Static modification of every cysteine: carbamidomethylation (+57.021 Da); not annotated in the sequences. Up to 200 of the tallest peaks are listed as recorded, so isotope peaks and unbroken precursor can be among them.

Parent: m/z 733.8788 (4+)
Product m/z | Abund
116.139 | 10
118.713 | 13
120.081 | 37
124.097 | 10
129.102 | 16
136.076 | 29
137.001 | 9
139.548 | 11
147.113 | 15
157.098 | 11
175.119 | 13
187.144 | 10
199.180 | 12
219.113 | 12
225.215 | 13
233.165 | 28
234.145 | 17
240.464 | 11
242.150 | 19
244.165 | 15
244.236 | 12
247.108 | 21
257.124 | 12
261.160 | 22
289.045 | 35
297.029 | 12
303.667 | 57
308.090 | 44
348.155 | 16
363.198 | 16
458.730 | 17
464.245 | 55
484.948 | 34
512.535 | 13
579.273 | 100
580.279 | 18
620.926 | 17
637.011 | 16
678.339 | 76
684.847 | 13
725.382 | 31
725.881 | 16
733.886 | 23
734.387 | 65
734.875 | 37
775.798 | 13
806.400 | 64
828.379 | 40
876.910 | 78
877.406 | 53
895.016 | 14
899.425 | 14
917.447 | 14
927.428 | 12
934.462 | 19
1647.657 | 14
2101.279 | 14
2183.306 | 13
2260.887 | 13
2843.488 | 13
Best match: FLEQQNQVLQTKWELLQQVDTSTR 85%; or other 15%
Molecular formula: C129H206N36O42 | Calculated mass: 2931.5090 Da | Mass error: -7.8 ppm | Backbone bonds with an ion: 8 of 23 | Residues whose order the peaks leave open: F1-L2, E3-L16, S22-T23
Fragment matches: y5 (579.273), y6 (678.339), y7 (806.400), y4 (464.245), imm(F) (120.081), a2 (233.165), p⁴⁺ (733.886), b2 (261.160), y8 (934.462), y5 isotope (580.279), y8-H2O²⁺ (458.730), y3 (363.198), y1 (175.119)

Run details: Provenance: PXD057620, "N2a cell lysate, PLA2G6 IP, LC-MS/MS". The sample was obtained from Mus musculus. The sample: strain: N2a; material: cell lysate; treatment: PLA2G6 antibody pull-down; medium: DMEM with 10% fetal bovine serum; extract: co-immunoprecipitation, in-gel trypsin digest. Proteins were subjected to digestion with trypsin. Spectra were acquired by HCD fragmentation; the instrument was Q Exactive.